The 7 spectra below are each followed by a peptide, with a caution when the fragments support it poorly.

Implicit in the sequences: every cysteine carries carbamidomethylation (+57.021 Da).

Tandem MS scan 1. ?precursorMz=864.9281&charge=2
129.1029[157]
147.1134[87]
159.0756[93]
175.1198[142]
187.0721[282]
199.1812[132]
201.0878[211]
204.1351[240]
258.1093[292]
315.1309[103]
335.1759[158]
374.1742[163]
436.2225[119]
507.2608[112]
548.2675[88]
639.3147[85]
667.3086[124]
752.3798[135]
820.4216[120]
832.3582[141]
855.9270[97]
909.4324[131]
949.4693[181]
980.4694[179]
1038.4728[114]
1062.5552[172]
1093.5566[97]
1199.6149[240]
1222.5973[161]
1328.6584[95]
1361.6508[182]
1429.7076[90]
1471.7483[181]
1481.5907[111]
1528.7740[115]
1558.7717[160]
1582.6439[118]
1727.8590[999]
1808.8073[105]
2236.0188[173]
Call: AEVTEHLEALEATMGK
Chance of being right: 99%
Other contenders: -
Backbone bonds with an ion: 14 of 15
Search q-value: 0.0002
Fragment assignments:
y1	147.11
y2	204.14
y3	335.18
y4	436.22
y5	507.26
y8	820.42
y9	949.47
y10	1062.56
y11	1199.61
y12	1328.66
y13	1429.71
y14	1528.77
b2	201.09
b6	667.31
b8	909.43
b9	980.47
b10	1093.56
b11	1222.60
y1-H2O	129.10
a6	639.31
prec-H2O++	855.93

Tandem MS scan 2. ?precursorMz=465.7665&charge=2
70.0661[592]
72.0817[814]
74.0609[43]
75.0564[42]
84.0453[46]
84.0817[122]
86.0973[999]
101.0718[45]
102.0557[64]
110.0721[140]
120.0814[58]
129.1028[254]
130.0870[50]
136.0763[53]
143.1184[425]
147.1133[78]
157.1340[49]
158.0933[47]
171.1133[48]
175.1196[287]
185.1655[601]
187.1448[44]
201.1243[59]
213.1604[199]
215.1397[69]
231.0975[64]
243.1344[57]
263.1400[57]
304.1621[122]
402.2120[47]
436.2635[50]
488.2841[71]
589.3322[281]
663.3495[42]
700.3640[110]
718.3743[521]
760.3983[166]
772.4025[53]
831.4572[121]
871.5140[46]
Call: VLETALER
Chance of being right: 99%
Other contenders: -
Backbone bonds with an ion: 6 of 7
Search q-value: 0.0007
Fragment assignments:
y1	175.12
y2	304.16
y4	488.28
y5	589.33
y6	718.37
y7	831.46
b2	213.16
y1-NH3	158.09
y6-H2O	700.36
a2	185.17
internal LE-CO	215.14
internal ET	231.10
internal LE	243.13
immonium V	72.08
immonium T	74.06
immonium E-H2O	84.05
immonium L/I	86.10
immonium E	102.06

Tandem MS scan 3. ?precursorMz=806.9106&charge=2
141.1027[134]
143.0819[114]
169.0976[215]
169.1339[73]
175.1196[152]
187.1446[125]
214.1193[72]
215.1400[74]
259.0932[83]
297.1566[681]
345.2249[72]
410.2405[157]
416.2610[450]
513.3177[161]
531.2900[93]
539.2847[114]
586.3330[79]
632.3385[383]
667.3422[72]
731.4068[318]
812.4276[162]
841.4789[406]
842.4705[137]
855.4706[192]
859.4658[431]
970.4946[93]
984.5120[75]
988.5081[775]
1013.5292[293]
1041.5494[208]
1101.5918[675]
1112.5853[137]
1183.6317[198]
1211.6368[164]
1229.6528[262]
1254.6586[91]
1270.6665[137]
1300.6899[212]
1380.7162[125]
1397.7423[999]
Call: AAAESGIGDPVLDELR
Chance of being right: 90%
Other contenders: -
Backbone bonds with an ion: 7 of 15
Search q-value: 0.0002
Fragment assignments:
y1	175.12
y7	841.48
y9	1013.53
y11	1183.63
y12	1270.67
b2	143.08
b3	214.12

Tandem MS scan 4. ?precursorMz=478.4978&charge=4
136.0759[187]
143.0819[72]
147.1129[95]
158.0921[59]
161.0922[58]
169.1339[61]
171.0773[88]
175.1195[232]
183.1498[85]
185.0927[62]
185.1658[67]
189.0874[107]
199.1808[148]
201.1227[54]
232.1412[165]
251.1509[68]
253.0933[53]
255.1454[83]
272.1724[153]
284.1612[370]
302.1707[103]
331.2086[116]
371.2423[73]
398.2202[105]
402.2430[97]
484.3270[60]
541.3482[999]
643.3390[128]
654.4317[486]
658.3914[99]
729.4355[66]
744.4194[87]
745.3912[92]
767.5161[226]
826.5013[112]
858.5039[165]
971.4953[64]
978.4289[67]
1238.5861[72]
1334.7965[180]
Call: FLHCLPAFHDLGTAVGR
Chance of being right: 90%
Other contenders: -
Backbone bonds with an ion: 6 of 16
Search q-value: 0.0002
Fragment assignments:
y1	175.12
y2	232.14
y3	331.21
y4	402.24
b3	398.22
b10	1238.59
y1-NH3	158.09

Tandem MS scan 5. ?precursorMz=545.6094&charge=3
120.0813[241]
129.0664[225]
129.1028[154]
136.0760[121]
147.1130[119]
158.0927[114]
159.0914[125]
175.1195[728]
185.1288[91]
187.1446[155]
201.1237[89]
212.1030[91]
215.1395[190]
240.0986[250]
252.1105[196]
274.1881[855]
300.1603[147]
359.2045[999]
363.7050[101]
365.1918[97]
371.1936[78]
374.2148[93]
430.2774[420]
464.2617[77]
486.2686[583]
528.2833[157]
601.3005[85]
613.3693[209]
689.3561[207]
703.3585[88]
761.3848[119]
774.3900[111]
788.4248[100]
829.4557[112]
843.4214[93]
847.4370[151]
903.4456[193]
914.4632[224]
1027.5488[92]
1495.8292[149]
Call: EQVGGHLAEIDPDVR
Chance of being right: 99%
Other contenders: -
Backbone bonds with an ion: 8 of 14
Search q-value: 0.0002
Fragment assignments:
y1	175.12
y2	274.19
y4	486.27
y5	601.30
y7	843.42
y8	914.46
y9	1027.55
y13++	689.36
y1-NH3	158.09
b2-H2O	240.10
b7-H2O	703.36
b8-H2O	774.39
b9-H2O	903.45
internal LA	185.13
internal GGH	252.11
internal GGHL	365.19

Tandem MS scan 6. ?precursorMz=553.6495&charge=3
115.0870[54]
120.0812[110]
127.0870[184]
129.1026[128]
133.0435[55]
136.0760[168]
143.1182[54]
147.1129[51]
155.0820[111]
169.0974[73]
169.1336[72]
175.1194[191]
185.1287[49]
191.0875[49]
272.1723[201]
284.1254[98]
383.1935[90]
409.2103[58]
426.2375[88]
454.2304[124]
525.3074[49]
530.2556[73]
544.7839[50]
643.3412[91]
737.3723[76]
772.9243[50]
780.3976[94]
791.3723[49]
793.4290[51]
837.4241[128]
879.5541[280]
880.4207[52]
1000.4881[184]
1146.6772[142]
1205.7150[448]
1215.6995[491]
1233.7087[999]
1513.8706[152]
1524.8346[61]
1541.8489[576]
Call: RPGLLGRPIEGSPPNV
Chance of being right: 60%
Other contenders: other (40%)
Fragment assignments:
y4	426.24
b11	1146.68
b12	1233.71
b15	1541.85
y4-NH3	409.21
b12-H2O	1215.70
b15-NH3	1524.83
a12	1205.72

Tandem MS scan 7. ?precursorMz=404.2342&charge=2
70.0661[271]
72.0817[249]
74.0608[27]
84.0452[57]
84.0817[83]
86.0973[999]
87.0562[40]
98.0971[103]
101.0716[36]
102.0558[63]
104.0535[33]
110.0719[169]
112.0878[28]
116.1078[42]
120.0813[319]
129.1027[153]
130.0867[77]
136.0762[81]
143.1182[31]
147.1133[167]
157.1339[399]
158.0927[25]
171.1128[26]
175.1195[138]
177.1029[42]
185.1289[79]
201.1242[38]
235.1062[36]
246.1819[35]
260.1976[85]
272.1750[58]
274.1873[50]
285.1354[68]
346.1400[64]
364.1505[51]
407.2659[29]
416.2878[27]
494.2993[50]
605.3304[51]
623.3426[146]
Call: ALESFLK
Chance of being right: 99%
Other contenders: -
Backbone bonds with an ion: 5 of 6
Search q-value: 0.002
Fragment assignments:
y1	147.11
y2	260.20
y3	407.27
y4	494.30
y5	623.34
b2	185.13
y1-H2O	129.10
y1-NH3	130.09
y5-H2O	605.33
a2	157.13
internal SF	235.11
internal ESF-H2O	346.14
internal ESF	364.15
immonium E-H2O	84.05
immonium K-NH3	84.08
immonium L/I	86.10
immonium E	102.06
immonium F	120.08

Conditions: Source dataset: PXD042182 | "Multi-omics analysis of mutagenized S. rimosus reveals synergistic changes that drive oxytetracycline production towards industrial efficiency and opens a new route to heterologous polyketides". Species sampled: Streptomyces rimosus subsp. rimosus. Digestion was done with trypsin. Note that the instrument was Q Exactive HF. Where isotope peaks gave a fragment's charge, it was converted to its singly charged m/z.